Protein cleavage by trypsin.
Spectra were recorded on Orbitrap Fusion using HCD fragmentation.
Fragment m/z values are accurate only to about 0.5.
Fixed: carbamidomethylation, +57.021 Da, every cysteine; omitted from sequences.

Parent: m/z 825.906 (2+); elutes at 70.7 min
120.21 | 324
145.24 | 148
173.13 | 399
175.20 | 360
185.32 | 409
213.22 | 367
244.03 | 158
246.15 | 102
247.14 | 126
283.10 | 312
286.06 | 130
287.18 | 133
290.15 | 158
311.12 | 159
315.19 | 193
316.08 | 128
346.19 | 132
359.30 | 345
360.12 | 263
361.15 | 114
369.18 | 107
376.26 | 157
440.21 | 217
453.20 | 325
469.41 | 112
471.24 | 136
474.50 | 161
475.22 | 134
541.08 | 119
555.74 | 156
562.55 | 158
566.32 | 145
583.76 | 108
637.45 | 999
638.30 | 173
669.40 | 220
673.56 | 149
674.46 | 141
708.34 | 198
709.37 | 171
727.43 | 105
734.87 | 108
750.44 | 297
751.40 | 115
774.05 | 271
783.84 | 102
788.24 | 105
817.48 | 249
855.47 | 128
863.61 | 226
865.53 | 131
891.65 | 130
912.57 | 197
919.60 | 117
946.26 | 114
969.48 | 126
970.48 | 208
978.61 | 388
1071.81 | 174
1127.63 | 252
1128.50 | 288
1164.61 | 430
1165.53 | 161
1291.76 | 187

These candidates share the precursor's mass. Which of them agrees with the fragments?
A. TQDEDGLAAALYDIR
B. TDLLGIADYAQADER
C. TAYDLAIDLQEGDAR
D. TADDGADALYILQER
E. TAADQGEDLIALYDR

Result: E, TAADQGEDLIALYDR.

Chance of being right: 99%
Matched peaks: y5 at 637.45 | y10 at 1164.61 | b2 at 173.13 | y8 at 978.61 | y1 at 175.20 | b4 at 359.30 | y3 at 453.20 | y6 at 750.44 | y7 at 863.61 | y5 M+1 at 638.30 | y10 M+1 at 1165.53 | y2 at 290.15 | a2 at 145.24 | y4 at 566.32 | y6 M+1 at 751.40 | b8 at 788.24